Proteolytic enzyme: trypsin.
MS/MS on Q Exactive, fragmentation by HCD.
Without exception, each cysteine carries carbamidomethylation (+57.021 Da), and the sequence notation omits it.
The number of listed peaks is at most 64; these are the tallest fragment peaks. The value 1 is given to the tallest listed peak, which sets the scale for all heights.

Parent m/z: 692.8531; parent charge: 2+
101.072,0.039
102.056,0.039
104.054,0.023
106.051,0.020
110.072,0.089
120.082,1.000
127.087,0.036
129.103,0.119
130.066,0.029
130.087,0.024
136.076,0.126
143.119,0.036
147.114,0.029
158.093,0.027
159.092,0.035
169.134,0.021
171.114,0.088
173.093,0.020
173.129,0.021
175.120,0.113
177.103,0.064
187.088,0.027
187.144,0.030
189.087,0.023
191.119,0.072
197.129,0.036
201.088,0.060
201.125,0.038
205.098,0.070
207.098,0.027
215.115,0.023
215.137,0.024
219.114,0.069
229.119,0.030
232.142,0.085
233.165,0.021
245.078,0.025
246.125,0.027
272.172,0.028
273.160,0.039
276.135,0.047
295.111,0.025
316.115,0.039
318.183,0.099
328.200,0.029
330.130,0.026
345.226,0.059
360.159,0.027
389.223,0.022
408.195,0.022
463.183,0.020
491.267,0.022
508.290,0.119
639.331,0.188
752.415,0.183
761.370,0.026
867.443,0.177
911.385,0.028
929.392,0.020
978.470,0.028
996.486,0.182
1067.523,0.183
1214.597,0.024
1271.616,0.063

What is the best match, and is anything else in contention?
LGFAEDIMYLGR
Match confidence: 99%
Not ruled out: none found

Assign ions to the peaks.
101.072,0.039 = ?
102.056,0.039 = immonium E
104.054,0.023 = immonium M
106.051,0.020 = ?
110.072,0.089 = ?
120.082,1.000 = immonium F
127.087,0.036 = ?
129.103,0.119 = ?
130.066,0.029 = ?
130.087,0.024 = ?
136.076,0.126 = immonium Y
143.119,0.036 = a2
147.114,0.029 = ?
158.093,0.027 = y1-NH3
159.092,0.035 = ?
169.134,0.021 = ?
171.114,0.088 = b2
173.093,0.020 = AE-CO internal
173.129,0.021 = ?
175.120,0.113 = y1
177.103,0.064 = GF-CO internal
187.088,0.027 = ?
187.144,0.030 = ?
189.087,0.023 = ?
191.119,0.072 = FA-CO internal
197.129,0.036 = ?
201.088,0.060 = AE internal
201.125,0.038 = DI-CO internal
205.098,0.070 = GF internal
207.098,0.027 = ?
215.115,0.023 = y2-NH3
215.137,0.024 = ?
219.114,0.069 = FA internal
229.119,0.030 = DI internal
232.142,0.085 = y2
233.165,0.021 = ?
245.078,0.025 = ED internal
246.125,0.027 = ?
272.172,0.028 = ?
273.160,0.039 = ?
276.135,0.047 = GFA internal
295.111,0.025 = MY internal
316.115,0.039 = AED internal
318.183,0.099 = b3
328.200,0.029 = y3-NH3
330.130,0.026 = ?
345.226,0.059 = y3
360.159,0.027 = DIM internal
389.223,0.022 = b4
408.195,0.022 = IMY internal
463.183,0.020 = FAED internal
491.267,0.022 = y4-NH3
508.290,0.119 = y4
639.331,0.188 = y5
752.415,0.183 = y6
761.370,0.026 = ?
867.443,0.177 = y7
911.385,0.028 = ?
929.392,0.020 = ?
978.470,0.028 = y8-H2O
996.486,0.182 = y8
1067.523,0.183 = y9
1214.597,0.024 = y10
1271.616,0.063 = y11

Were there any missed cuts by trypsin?
No, none.

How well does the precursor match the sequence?
Calc. m/z 692.8501, error +4.3 ppm.

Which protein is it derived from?
CBS domain-containing protein (KsCSTR_19410, A0A2C9CBW4, Kuenenia stuttgartiensis), residues 20 to 31; number of other genes with the same peptide: 1.